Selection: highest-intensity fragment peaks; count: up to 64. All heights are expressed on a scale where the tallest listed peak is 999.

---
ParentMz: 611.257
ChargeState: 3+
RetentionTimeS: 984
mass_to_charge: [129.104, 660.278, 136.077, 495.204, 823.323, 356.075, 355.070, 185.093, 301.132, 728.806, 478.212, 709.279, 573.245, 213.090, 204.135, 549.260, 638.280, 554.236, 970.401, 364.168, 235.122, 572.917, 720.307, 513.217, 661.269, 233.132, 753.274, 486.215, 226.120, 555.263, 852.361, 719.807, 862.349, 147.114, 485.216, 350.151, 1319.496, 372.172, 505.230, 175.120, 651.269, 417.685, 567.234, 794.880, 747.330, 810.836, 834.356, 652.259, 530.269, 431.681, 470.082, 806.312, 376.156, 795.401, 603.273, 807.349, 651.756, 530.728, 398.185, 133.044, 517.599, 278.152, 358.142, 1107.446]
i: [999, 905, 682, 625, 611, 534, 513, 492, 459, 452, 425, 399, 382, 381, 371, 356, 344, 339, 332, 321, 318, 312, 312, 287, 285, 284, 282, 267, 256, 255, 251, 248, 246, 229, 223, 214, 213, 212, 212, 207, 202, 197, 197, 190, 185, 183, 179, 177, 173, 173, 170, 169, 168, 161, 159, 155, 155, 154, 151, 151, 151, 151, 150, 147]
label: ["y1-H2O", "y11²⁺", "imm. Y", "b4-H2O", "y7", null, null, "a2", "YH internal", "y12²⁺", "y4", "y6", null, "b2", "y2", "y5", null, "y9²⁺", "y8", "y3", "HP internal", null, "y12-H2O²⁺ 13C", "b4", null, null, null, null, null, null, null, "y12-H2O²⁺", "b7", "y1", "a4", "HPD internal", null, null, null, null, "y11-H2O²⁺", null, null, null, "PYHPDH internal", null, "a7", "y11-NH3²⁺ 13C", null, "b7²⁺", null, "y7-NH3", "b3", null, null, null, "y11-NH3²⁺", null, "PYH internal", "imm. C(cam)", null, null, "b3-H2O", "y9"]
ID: DPYHPDHFNC[Carbamidomethyl]ANC[Carbamidomethyl]GK [0.99]
Theoretical neutral mass: 1830.7202 Da; Matched intensity: 64%; Backbone bonds with an ion: 12 of 14; Source protein: LIM and senescent cell antigen-like-containing domain protein 1 (LIMS1, P48059); Location: 152-166; Protein's organism: Homo sapiens; Measured neutral mass: 1830.749 Da; Peptide ends: one end was not made by the enzyme; Order not shown by the fragments: D1-P2, P5-D6

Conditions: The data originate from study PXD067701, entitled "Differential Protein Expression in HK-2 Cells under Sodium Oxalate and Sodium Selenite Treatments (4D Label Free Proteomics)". Source species: Homo sapiens. The sample: strain: HK-2; material: cells. Digest: trypsin. The instrument in this experiment was Q Exactive; ions were fragmented by HCD.